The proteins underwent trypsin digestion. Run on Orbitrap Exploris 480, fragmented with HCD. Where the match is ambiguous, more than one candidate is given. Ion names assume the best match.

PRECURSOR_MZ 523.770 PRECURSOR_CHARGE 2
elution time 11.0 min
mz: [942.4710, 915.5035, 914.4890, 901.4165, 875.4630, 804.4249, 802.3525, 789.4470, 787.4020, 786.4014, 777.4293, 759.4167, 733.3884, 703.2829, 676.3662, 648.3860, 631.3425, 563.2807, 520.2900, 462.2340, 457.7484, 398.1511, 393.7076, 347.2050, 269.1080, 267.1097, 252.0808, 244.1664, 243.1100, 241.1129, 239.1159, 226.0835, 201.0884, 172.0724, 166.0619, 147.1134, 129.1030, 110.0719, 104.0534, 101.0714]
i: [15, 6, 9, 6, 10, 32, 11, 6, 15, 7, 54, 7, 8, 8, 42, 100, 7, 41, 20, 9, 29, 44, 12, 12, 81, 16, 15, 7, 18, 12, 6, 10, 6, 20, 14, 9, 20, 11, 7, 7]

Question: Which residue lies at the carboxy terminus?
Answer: R, arginine.

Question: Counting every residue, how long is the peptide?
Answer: Peptide length = 10 residues.

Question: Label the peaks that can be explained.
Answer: 347.2050 y3, 462.2340 y4, 563.2807 y5, 676.3662 y6, 804.4249 y7, 875.4630 y8, 172.0724 b2, 243.1100 b3, 787.4020 y7-NH3, 393.7076 y7-H2O++, 226.0835 b3-NH3, 101.0714 imm(Q)

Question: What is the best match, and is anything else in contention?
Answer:
- NGAQLTDTAR (0.99)
Looks chimeric with: MHEPTFRK (2+, m/z 523.27): 147.1134 y1, 269.1080 b2, 398.1511 b3, 648.3860 y5, 777.4293 y6, 914.4890 y7